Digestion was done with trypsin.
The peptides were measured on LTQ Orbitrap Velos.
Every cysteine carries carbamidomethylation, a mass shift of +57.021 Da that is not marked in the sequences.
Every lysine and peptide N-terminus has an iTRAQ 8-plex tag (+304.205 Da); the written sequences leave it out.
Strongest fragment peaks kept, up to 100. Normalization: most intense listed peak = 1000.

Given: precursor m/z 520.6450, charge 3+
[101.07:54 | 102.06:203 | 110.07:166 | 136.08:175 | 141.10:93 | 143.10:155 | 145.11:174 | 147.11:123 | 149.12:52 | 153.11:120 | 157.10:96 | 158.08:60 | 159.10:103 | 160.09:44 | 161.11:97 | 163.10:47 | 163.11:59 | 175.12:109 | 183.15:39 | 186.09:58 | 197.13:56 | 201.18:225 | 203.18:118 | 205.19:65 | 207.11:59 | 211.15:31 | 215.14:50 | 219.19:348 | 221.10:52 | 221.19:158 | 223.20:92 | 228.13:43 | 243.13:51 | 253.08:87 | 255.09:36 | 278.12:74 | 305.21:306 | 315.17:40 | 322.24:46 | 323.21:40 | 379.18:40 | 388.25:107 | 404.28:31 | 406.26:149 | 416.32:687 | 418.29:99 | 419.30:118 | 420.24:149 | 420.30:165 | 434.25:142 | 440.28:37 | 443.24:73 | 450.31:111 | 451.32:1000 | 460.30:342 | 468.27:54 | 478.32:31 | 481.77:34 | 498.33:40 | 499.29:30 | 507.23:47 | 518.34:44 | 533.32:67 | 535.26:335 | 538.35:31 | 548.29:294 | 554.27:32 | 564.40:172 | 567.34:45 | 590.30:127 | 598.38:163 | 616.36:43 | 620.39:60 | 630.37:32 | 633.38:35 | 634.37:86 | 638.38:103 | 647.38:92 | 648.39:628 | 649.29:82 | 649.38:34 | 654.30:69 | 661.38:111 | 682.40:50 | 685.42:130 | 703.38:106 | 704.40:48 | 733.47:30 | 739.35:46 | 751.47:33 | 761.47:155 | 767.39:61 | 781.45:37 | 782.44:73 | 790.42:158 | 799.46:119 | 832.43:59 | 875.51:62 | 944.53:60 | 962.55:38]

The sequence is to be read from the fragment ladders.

The neutral mass is 1558.913 Da for the 3+ precursor at m/z 520.6450.

Stepping through the y ions from the C-terminus, beginning from water plus a proton (19.018):
y1 451.32: +432.30 = K(+304.21)
y2 598.38: +147.06 = F
y3 685.42: +87.04 = S
y4 799.46: +114.04 = N
Taking the last y ion from MH+ leaves 760.46 = an open gap

b series (read from the N-terminus; start 1.007, a proton):
b1 406.26: +405.25 = T with the terminal +304.21
b3 648.39: +242.13 = a mass that would fit E + L/I
b4 761.47: +113.08 = L/I
b5 875.51: +114.04 = N
b6 962.55: +87.04 = S
The gap from the last b ion to the whole peptide (MH+, less water) is 579.36, which corresponds to a mass that would fit F + K(+304.21)

That gives T[gap 242.13]LNSFK; these steps do not settle the rest. Any L could be I.

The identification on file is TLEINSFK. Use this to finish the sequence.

Gap 242.13 -> LE (242.127)
Its calculated mass is 1558.918 Da, and the precursor gives 1558.913.

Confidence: near certain, 99%
Interpreted peaks: 451.32 (y1), 598.38 (y2), 685.42 (y3), 799.46 (y4), 406.26 (b1), 648.39 (b3), 761.47 (b4), 875.51 (b5), 962.55 (b6), 781.45 (y4-H2O), 782.44 (y4-NH3), 630.37 (b3-H2O), 944.53 (b6-H2O), 620.39 (a3), 733.47 (a4), 102.06 (immonium E), 305.21 (whole tag)